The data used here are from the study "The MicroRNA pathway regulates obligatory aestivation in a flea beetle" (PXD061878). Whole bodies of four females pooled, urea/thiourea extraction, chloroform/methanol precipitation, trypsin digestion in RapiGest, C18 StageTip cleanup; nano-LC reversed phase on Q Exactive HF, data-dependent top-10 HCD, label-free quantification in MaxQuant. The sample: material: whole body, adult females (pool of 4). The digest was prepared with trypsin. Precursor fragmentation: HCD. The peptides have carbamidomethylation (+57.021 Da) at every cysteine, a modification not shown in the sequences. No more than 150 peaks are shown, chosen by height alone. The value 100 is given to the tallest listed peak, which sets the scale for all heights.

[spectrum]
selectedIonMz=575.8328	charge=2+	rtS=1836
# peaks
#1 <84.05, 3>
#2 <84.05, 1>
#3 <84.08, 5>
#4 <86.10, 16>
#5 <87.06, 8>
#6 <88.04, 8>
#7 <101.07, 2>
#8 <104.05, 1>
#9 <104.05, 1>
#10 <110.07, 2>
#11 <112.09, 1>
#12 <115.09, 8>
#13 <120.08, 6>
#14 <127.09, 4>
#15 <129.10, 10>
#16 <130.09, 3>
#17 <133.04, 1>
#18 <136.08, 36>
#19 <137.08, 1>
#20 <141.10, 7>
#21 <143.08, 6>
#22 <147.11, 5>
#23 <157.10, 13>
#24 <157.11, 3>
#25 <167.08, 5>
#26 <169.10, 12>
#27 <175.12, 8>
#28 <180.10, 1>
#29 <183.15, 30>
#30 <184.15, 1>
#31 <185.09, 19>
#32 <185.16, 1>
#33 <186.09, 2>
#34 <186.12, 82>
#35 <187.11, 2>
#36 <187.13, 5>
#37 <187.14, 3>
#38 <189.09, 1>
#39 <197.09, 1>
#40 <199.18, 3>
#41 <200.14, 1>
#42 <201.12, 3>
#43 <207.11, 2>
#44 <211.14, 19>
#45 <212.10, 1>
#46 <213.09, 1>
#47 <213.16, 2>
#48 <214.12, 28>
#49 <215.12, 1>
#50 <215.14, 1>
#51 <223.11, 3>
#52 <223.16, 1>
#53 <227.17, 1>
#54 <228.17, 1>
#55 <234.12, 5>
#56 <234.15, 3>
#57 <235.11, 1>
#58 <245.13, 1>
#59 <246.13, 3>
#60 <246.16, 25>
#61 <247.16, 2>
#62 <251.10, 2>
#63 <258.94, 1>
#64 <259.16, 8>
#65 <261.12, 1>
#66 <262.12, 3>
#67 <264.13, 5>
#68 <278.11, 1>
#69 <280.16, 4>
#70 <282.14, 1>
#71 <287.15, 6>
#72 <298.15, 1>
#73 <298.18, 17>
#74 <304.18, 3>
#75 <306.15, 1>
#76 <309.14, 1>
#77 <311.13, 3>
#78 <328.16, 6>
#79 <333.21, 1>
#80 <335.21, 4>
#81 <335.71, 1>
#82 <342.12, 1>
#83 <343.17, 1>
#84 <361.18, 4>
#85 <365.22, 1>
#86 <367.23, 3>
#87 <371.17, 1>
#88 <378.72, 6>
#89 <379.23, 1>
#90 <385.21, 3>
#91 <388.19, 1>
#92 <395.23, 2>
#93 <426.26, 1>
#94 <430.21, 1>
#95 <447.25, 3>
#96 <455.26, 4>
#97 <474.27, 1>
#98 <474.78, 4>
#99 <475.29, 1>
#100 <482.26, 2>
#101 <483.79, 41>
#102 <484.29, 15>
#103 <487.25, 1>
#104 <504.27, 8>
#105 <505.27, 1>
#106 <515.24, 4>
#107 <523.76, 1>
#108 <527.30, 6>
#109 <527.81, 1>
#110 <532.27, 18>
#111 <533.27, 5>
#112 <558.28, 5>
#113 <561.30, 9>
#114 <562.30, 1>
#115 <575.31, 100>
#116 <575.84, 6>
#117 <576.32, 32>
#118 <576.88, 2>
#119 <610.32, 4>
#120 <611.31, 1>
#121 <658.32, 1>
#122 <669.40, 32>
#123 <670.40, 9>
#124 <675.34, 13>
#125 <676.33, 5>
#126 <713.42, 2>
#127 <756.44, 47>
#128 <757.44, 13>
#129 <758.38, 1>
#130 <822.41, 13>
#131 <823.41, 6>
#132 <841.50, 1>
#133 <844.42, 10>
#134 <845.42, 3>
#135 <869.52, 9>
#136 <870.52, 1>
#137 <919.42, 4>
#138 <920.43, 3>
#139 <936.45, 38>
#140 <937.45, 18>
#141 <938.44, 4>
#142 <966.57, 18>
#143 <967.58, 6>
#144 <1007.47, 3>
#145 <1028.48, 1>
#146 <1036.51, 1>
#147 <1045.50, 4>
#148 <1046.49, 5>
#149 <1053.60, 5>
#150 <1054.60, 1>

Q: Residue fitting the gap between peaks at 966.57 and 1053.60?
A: The distance between the peaks is 87.03, which fits the residue mass of serine (S), 87.03.

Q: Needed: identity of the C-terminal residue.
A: The residue is arginine (R).

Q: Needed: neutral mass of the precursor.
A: Evaluating 2 × (m/z − 1.00728) gives 1149.651 Da.

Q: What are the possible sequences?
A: PSPISPGQIVR - near certain

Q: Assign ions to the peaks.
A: 84.05: Imm-Q-NH3 | 86.10: Imm-L/I | 101.07: Imm-Q | 112.09: Imm-R-NH3 | 157.10: a2 | 157.11: y1-H2O | 167.08: b2-H2O | 175.12: y1 | 185.09: b2 | 186.09: b2 M+1 | 264.13: b3-H2O | 280.16: int(SPI-H2O) | 282.14: b3 | 298.18: int(SPI) | 335.21: y6^2+ | 335.71: y6^2+ M+1 | 367.23: a4 | 378.72: y7^2+ | 385.21: int(SPIS) | 395.23: b4 | 426.26: y8-H2O^2+ | 474.78: y9-H2O^2+ | 482.26: b5 | 483.79: y9^2+ | 484.29: y9^2+ M+1 | 527.30: y10^2+ | 527.81: y10^2+ M+1 | 561.30: b6-H2O | 669.40: y6 | 670.40: y6 M+1 | 756.44: y7 | 757.44: y7 M+1 | 869.52: y8 | 966.57: y9 | 967.58: y9 M+1 | 1053.60: y10 | 1054.60: y10 M+1

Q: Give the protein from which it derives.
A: Uncharacterized protein (PSYICH_LOCUS6100, A0A9P0G9E7), residues 20 to 30.